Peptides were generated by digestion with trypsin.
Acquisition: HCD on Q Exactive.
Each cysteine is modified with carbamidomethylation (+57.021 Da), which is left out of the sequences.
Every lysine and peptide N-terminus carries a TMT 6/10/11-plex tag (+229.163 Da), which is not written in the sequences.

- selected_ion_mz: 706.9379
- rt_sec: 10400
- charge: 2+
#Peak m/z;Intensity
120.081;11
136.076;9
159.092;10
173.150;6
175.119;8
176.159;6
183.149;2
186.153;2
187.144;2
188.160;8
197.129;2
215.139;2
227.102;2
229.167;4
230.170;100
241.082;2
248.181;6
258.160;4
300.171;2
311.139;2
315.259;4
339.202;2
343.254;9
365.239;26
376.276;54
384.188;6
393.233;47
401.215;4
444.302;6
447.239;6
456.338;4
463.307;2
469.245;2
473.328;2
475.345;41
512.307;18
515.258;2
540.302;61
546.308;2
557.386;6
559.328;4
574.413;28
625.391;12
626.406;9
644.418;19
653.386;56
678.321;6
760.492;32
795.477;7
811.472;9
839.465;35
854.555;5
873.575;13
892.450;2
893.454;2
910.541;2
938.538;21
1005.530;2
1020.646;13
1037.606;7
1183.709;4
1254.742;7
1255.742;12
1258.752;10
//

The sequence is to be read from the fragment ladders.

With a charge of 2+, the precursor at m/z 706.9379 amounts to 1411.861 Da as a neutral molecule.

Reading the y ions from the C-terminus, with water plus a proton (19.018) as the start:
y1 376.276: +357.258 = K(+229.16)
y2 475.345: +99.069 = V
y3 574.413: +99.068 = V
y4 760.492: +186.079 = W
y5 873.575: +113.083 = L/I
y6 1020.646: +147.071 = F
From the final y ion to the whole peptide (MH+): 392.22 = Y with the terminal +229.16

Reading from the N-terminal end, the b series starts at a proton (1.007):
b1 393.233: +392.226 = Y with the terminal +229.16
b2 540.302: +147.069 = F
b3 653.386: +113.084 = L/I
b4 839.465: +186.079 = W
b5 938.538: +99.073 = V
b6 1037.606: +99.068 = V
End of the b ladder to MH+ - H2O: 357.25 = K(+229.16)

Match: YFLWVVK, calculated mass 1411.863 Da. Caveat: nothing in these steps tells L from I.

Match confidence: 0.99
Assigned peaks: 120.081 (imm F), 136.076 (imm Y), 159.092 (imm W), 230.170 (intact tag), 300.171 (int(LW)), 365.239 (a1), 376.276 (y1), 393.233 (b1), 447.239 (int(FLW)), 475.345 (y2), 512.307 (a2), 540.302 (b2), 546.308 (int(FLWV)), 557.386 (y3-NH3), 574.413 (y3), 625.391 (a3), 653.386 (b3), 760.492 (y4), 811.472 (a4), 839.465 (b4), 873.575 (y5), 910.541 (a5), 938.538 (b5), 1020.646 (y6), 1037.606 (b6)